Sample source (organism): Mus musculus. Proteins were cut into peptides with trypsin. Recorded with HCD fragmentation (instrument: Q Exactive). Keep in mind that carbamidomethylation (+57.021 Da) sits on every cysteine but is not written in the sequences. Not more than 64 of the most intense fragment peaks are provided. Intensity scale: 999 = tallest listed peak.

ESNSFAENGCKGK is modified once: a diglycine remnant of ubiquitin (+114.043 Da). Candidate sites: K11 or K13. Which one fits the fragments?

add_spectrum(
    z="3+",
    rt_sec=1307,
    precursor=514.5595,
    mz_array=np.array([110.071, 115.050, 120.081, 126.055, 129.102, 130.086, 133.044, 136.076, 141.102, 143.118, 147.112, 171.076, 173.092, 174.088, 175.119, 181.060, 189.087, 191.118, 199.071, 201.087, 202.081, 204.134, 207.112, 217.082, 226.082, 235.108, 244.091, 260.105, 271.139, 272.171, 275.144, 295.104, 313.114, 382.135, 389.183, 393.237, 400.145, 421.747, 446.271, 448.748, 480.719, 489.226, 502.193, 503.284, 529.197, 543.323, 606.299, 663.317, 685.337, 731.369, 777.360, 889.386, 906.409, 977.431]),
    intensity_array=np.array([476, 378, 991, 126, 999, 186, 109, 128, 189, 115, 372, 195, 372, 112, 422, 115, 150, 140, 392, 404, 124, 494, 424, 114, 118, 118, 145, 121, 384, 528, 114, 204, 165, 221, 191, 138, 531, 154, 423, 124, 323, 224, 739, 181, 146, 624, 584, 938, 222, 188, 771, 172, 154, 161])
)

Site assignment: K11 (ESNSFAENGCK[GG]GK). y1 at 147.112 and y2 at 204.134 can be matched with the modification on K11, but not with it on K13.

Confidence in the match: almost certain
Assigned peaks: 120.081 Imm-F | 129.102 y1-H2O | 130.086 y1-NH3 | 133.044 Imm-C(cam) | 147.112 y1 | 173.092 AE-CO internal | 174.088 SN-CO internal | 189.087 a2 | 199.071 b2-H2O | 201.087 AE internal | 202.081 SN internal | 204.134 y2 | 207.112 SF-CO internal | 217.082 b2 | 226.082 EN-H2O internal | 235.108 SF internal | 244.091 EN internal | 313.114 b3-H2O | 389.183 y6²⁺ | 400.145 b4-H2O | 446.271 y3 | 480.719 y8-NH3²⁺ | 489.226 y8²⁺ | 606.299 y4 | 663.317 y5 | 777.360 y6 | 889.386 y7-NH3 | 906.409 y7 | 977.431 y8